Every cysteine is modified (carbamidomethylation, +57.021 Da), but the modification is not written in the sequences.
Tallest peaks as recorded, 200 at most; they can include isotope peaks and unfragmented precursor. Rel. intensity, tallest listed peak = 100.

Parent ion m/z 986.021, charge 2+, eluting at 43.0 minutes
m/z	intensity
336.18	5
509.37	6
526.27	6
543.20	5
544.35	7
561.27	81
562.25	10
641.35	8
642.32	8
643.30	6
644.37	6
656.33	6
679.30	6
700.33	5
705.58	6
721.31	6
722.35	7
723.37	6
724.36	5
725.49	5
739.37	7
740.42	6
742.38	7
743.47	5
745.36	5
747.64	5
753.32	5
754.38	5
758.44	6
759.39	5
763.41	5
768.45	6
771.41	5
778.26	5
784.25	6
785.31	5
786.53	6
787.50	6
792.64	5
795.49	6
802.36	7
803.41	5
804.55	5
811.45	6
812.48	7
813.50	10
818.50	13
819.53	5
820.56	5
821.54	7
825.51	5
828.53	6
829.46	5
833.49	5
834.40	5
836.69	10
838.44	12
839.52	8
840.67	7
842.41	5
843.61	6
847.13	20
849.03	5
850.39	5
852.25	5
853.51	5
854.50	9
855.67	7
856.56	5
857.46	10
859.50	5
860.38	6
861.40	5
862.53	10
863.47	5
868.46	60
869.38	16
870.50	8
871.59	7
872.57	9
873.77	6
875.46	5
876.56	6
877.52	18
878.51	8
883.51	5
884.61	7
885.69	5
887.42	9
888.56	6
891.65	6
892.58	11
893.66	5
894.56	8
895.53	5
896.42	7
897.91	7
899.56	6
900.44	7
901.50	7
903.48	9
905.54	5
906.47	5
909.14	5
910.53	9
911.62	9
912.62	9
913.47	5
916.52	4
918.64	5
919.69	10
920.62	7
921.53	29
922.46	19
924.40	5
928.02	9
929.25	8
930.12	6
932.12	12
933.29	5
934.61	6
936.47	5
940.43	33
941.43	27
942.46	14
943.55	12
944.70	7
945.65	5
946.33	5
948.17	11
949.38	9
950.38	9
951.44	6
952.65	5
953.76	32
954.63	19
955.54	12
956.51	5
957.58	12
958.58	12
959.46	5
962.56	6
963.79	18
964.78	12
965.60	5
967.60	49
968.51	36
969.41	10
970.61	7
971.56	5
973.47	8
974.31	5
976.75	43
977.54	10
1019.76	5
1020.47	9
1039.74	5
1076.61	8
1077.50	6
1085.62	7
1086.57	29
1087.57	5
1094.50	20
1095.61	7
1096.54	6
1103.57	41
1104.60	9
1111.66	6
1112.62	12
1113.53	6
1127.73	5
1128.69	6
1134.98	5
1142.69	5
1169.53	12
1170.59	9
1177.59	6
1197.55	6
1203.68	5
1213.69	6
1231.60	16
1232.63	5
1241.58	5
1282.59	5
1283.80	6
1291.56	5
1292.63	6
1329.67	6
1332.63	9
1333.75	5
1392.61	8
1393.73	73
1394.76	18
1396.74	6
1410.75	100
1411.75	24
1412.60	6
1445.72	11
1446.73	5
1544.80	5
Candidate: QGLQVLTHPEPPLPQGPY (0.99)
Elemental formula: C91H139N23O26 | Intensity explained: 34% | Bond coverage: 10 of 17 | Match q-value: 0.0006 | Termini: one end was not made by the enzyme
Fragment annotation:
m/z 336.18: y3
m/z 526.27: b5
m/z 561.27: y5
m/z 562.25: y5 13C
m/z 656.33: y6-18
m/z 771.41: y7
m/z 847.13: b16(2+)
m/z 850.39: y8-18
m/z 859.50: b8-18
m/z 860.38: b8-17
m/z 868.46: y8
m/z 869.38: y8 13C
m/z 877.52: b8
m/z 878.51: b8 13C
m/z 957.58: b9-17
m/z 976.75: parent-18(2+)
m/z 1086.57: b10-17
m/z 1087.57: b10-17 13C
m/z 1094.50: y10
m/z 1095.61: y10 13C
m/z 1103.57: b10
m/z 1104.60: b10 13C
m/z 1231.60: y11
m/z 1232.63: y11 13C
m/z 1332.63: y12
m/z 1333.75: y12 13C
m/z 1393.73: b13-17
m/z 1394.76: b13-17 13C
m/z 1410.75: b13
m/z 1411.75: b13 13C
m/z 1445.72: y13
m/z 1446.73: y13 13C
m/z 1544.80: y14

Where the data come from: Sample details: run type: standard; material: synthetic tryptic peptide pool. Mass spectrometer: Orbitrap Fusion ETD. Fragmentation method: CID. Fragment m/z values are accurate only to about 0.5. Material: synthetic peptides.